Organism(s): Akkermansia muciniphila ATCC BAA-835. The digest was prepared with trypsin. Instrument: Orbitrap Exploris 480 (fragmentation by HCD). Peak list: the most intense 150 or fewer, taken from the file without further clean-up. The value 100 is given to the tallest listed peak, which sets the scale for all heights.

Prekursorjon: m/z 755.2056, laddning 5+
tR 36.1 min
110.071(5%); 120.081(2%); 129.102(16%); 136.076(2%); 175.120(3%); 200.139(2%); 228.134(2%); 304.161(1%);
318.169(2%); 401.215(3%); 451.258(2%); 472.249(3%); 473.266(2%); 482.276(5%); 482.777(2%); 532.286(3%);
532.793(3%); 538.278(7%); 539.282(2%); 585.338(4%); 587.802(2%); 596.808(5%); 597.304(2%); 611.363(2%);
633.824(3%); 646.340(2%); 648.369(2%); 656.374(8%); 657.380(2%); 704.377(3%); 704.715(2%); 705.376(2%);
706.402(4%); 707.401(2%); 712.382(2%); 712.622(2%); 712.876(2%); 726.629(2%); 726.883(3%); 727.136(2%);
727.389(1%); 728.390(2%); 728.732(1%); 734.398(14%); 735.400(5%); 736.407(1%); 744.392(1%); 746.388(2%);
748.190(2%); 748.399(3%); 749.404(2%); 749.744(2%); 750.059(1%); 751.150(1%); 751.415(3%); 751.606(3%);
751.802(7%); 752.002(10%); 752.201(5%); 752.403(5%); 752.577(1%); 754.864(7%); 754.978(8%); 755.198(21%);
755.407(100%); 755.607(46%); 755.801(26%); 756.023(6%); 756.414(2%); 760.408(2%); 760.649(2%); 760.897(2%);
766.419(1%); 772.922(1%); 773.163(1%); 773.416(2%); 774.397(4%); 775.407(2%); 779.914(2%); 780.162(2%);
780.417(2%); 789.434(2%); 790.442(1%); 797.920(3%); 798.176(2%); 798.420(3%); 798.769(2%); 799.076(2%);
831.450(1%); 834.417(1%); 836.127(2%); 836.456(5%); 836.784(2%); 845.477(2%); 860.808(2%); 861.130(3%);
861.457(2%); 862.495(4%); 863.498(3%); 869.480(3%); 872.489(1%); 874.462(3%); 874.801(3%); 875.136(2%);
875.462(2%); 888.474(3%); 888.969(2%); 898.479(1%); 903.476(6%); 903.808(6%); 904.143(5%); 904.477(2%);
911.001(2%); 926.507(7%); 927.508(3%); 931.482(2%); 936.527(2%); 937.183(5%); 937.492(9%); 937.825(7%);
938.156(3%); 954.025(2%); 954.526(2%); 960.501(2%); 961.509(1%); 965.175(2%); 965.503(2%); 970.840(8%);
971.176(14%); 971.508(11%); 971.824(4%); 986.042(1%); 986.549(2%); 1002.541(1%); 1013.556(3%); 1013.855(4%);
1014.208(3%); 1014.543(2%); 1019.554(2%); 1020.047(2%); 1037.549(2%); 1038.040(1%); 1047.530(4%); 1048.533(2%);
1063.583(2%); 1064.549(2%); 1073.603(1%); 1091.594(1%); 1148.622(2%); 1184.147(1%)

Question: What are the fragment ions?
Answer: 110.071 = imm(H), 120.081 = imm(F), 175.120 = y1, 304.161 = y2, 318.169 = b5++, 401.215 = y3, 472.249 = y4, 473.266 = b8-H2O++, 482.276 = b8++, 482.777 = b8++ iso1, 532.286 = y10++, 538.278 = b4, 539.282 = b4 iso1, 585.338 = y5, 587.802 = y11-H2O++, 596.808 = y11++, 597.304 = y11++ iso1, 633.824 = b11++, 656.374 = y6, 657.380 = y6 iso1, 704.377 = b18+++, 704.715 = b18+++ iso1, 706.402 = a6, 707.401 = a6 iso1, 734.398 = b6, 735.400 = b6 iso1, 736.407 = b6 iso2, 751.606 = parent-H2O^5, 751.802 = parent-NH3^5, 752.002 = parent-NH3^5 iso1, 752.201 = parent-NH3^5 iso2, 752.403 = parent-NH3^5 iso3, 755.198 = parent^5, 789.434 = b21+++, 836.127 = y23+++, 836.456 = y23+++ iso1, 836.784 = y23+++ iso2, 845.477 = b7-NH3, 860.808 = b23+++, 862.495 = b7, 863.498 = b7 iso1, 869.480 = y8, 874.462 = y24+++, 874.801 = y24+++ iso1, 875.136 = y24+++ iso2, 903.476 = y25+++, 903.808 = y25+++ iso1, 904.143 = y25+++ iso2, 904.477 = y25+++ iso3, 926.507 = y9, 927.508 = y9 iso1, 970.840 = y27+++, 971.176 = y27+++ iso1, 971.508 = y27+++ iso2, 1091.594 = b19++

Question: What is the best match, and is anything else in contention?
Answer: SRFFPVKTTSDLFLLRSDAIAVDEHGNVALAPER, 99%

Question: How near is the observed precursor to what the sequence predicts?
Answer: The calculated m/z comes out at 755.2022, for an error of +4.6 ppm.

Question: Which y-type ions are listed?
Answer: y1, y2, y3, y4, y5, y6, y8, y9, y10, y11, y23, y24, y25 and y27.

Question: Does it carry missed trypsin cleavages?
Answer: No cut occurred after R2, K7 and R16, so the count is 3.

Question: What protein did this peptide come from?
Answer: UTP--glucose-1-phosphate uridylyltransferase (Amuc_1741, B2UMK3), residues 356 to 389.